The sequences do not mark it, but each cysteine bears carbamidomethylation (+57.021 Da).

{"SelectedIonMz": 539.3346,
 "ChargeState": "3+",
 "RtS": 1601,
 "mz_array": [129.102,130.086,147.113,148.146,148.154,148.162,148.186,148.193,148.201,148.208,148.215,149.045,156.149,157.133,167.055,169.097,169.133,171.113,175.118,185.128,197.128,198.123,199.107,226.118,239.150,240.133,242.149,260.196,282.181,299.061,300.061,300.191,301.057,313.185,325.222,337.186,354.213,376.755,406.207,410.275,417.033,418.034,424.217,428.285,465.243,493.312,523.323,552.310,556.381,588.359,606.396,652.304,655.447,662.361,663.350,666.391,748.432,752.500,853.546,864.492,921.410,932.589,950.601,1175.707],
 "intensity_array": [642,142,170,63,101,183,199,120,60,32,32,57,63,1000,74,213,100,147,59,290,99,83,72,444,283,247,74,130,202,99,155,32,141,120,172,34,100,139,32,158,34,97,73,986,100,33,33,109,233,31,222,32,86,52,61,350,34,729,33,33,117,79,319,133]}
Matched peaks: 147.11 [y1 +K] | 260.20 [y2 +I] | 428.29 [y4 +PA] | 556.38 [y5 +K] | 655.45 [y6 +V] | 752.50 [y7 +P] | 376.76 [y7++] | 853.55 [y8 +T] | 950.60 [y9 +P] | 1175.71 [y11 +PQ] | 588.36 [y11++] | 185.13 [b2 +AL] | 313.19 [b3 +Q] | 666.39 [b6 +KPQ] | 864.49 [b8 +PT] | 129.10 [y1-H2O] | 130.09 [y1-NH3] | 410.28 [y4-H2O] | 932.59 [y9-H2O] | 157.13 [a2] | 169.10 [int(PA)] | 169.13 [int(PV-CO)] | 171.11 [int(PT-CO)] | 197.13 [int(PV)] | 198.12 [int(PQ-CO)] | 199.11 [int(PT)] | 226.12 [int(PQ)] | 242.15 [int(LQ)] | 282.18 [int(PAI)] | 325.22 [int(PVK)] | 354.21 [int(QKP)] | 424.22 [int(PQPT)] | 493.31 [int(PVKPA)] | 523.32 [int(PTPVK)] | 606.40 [int(PVKPAI)]
Peptide matches:
1. ALQKPQPTPVKPAIK: 0.99
Chemical formula: C75H130N20O19
Theoretical neutral mass: 1614.9821 Da
Precursor error: -0.1 ppm
Share of listed intensity explained: 74%
Bonds covered: 11 of 14
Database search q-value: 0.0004
Residues whose order the peaks leave open: A1-L2, P5-Q6, P12-A13

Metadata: Digested with trypsin. Instrument: Orbitrap Fusion.